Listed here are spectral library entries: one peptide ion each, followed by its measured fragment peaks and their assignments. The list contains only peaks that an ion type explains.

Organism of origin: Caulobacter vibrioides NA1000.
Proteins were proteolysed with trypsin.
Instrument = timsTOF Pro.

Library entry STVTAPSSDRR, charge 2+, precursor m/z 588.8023
270.15 3 b3-18
288.15 1 b3
331.22 4 y2
371.20 2 b4-18
389.20 1 b4
460.24 1 b5
494.76 4 y9^2
543.25 3 internal PSSDR
699.36 3 y6-18
700.34 4 y6-17
717.37 5 y6
788.40 2 y7
846.38 2 b9
871.44 2 y8-18
889.45 4 y8
1176.60 100 precursor
Confidence: almost certain

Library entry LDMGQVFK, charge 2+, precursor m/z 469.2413
219.08 6 internal DM-28
247.08 15 internal DM
393.25 36 y3
416.20 11 internal MGQV
432.15 14 internal DMGQ
578.33 58 y5
709.37 73 y6
824.40 100 y7
Confidence: highly likely

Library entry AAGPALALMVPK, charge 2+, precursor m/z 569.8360
325.22 20 y3-18
343.23 19 y3
368.19 23 b5
466.30 42 internal PALAL
470.29 41 y9^2
587.36 40 y5
658.40 66 y6
771.48 100 y7
842.53 23 y8
996.59 23 y10
Confidence: almost certain

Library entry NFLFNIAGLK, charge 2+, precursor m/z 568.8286
234.12 42 a2
242.15 10 internal IAG
262.11 11 b2
317.22 6 y3
357.19 15 b3-18
358.18 7 b3-17
375.20 25 b3
388.25 24 y4
446.24 6 internal FNIA
501.34 12 y5
615.39 34 y6
762.45 100 y7
875.53 98 y8
Confidence: almost certain